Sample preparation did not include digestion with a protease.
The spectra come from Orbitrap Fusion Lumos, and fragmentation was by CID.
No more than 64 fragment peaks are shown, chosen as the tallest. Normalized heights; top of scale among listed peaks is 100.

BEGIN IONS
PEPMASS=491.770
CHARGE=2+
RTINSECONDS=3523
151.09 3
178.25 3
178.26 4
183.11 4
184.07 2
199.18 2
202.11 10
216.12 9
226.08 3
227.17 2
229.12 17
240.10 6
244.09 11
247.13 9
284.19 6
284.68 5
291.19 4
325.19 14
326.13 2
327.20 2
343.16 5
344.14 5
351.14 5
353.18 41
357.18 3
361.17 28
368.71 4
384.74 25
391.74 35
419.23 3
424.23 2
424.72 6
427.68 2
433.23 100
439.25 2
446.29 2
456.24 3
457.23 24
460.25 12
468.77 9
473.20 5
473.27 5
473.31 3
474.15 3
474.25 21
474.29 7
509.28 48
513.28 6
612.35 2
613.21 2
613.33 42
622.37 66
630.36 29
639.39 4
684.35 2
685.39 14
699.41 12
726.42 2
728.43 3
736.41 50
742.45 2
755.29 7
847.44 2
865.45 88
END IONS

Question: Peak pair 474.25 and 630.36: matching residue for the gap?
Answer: Measured gap 156.11 versus residue mass 156.10: a match to arginine (R).

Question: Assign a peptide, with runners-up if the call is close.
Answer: (pyro)-QQIRINEV (confident, 99%)

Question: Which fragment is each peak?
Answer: int. NE-18 at 226.08 | y2-18 at 229.12 | b2 at 240.10 | int. NE at 244.09 | y2 at 247.13 | a3 at 325.19 | y3-18 at 343.16 | y3-17 at 344.14 | b3 at 353.18 | int. INE at 357.18 | y3 at 361.17 | b6^2+ at 368.71 | b7-18^2+ at 424.23 | b7-17^2+ at 424.72 | b7^2+ at 433.23 | y4-18 at 456.24 | y4-17 at 457.23 | y4 at 474.25 | b4 at 509.28 | int. RINE at 513.28 | y5-18 at 612.35 | y5-17 at 613.33 | b5 at 622.37 | y5 at 630.36 | y6-17 at 726.42 | b6 at 736.41 | b7-18 at 847.44 | b7 at 865.45

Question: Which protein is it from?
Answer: Twinfilin-2 (TWF2, Q6IBS0), residues 155 to 162.

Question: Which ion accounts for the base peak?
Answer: The m/z 433.23 peak is b7^2+, meaning the first 7 residues (QQIRINE), charge 2+.

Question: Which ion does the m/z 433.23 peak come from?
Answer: Ion b7^2+ is the peak at m/z 433.23: the first 7 residues (QQIRINE), charge 2+.

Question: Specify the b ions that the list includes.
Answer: b2, b3, b4, b5, b6 and b7.